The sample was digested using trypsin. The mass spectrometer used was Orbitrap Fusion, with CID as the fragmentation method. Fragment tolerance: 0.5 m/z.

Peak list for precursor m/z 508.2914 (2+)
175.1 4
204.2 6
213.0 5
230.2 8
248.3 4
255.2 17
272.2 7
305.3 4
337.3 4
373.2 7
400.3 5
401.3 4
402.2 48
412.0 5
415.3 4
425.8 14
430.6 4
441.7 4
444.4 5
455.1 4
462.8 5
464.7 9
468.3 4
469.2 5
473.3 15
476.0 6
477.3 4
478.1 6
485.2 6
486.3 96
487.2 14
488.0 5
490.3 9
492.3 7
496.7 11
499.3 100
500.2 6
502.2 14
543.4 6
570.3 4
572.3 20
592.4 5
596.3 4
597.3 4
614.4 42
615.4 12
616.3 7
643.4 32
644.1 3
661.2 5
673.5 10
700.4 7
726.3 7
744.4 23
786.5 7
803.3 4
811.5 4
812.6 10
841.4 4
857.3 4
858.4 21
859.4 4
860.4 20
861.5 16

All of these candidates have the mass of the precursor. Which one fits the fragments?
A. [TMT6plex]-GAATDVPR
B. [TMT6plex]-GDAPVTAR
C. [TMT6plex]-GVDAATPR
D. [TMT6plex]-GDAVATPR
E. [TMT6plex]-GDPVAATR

[TMT6plex]-GDAVATPR (D).

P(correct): 0.99
Marked peaks:
175.1 y1+
255.2 y2-NH3+
272.2 y2+
373.2 y3+
402.2 b2+
473.3 b3+
499.3 p-H2O++
543.4 y5+
572.3 b4+
596.3 y6-H2O+
614.4 y6+
615.4 y6+ 13C
643.4 b5+
726.3 b6-H2O+
744.4 b6+
841.4 b7+